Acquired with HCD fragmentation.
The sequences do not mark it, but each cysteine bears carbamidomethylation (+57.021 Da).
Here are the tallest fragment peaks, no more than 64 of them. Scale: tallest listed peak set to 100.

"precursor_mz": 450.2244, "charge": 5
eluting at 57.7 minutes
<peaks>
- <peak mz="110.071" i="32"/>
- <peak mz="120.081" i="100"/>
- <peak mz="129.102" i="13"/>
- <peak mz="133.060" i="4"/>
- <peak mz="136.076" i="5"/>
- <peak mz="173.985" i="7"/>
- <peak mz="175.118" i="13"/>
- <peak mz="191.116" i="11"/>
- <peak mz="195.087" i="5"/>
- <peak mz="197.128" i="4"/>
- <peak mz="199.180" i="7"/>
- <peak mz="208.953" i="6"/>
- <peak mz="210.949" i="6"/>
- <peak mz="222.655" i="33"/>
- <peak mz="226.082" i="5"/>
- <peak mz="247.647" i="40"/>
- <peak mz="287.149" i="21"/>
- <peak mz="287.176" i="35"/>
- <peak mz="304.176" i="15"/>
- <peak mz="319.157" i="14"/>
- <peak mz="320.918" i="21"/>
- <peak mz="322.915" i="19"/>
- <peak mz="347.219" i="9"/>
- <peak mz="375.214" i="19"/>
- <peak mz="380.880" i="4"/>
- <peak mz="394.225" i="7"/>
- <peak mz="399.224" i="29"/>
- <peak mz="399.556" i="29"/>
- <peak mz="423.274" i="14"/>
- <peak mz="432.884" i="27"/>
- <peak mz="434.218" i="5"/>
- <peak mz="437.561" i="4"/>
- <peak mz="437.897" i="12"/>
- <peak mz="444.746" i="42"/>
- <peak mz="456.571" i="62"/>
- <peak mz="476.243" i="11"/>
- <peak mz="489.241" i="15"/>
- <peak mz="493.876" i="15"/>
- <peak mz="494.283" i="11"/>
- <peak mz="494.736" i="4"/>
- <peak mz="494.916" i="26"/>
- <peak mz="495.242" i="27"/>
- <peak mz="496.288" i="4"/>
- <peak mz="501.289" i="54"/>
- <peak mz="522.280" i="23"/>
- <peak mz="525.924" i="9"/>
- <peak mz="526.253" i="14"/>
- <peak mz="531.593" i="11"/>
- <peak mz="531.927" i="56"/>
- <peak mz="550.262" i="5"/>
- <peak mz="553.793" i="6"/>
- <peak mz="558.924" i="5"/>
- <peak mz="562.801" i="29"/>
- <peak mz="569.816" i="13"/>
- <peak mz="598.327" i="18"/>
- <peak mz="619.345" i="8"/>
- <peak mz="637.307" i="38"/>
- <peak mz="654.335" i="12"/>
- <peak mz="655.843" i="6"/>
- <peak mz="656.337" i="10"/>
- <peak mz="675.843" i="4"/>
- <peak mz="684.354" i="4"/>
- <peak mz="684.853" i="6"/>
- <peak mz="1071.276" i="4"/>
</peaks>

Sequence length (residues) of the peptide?
Residues: 19.

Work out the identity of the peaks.
y1 175.12
y3++ 222.66
y4++ 287.18
y6++ 394.23
y7++ 444.75
y8++ 501.29
y9++ 569.82
y10++ 598.33
y10+++ 399.22
y11++ 655.84
y11+++ 437.56
y12++ 684.35
y12+++ 456.57
y13+++ 494.92
b2 304.18
b3 375.21
b4 522.28
b5 637.31
b5++ 319.16
b15+++ 558.92
y12-NH3++ 675.84
b2-NH3 287.15
a3 347.22
a4 494.28
internal GH 195.09
imm. H 110.07
imm. F 120.08
y10+++ 13C 399.56
y12++ 13C 684.85

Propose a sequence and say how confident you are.
FRAFDQDGDGHITVDELRR
How sure: very high
Alternatives: nothing close

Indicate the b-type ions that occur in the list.
b2, b3, b4, b5 and b15.

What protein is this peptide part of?
Calmodulin-like protein 5 (CALML5, Q9NZT1), residues 87 to 105.

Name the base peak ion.
The ion imm. F accounts for m/z 120.081: the immonium ion of phenylalanine.

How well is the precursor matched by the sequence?
The m/z should be 450.2238 in theory, so the error is +1.2 ppm.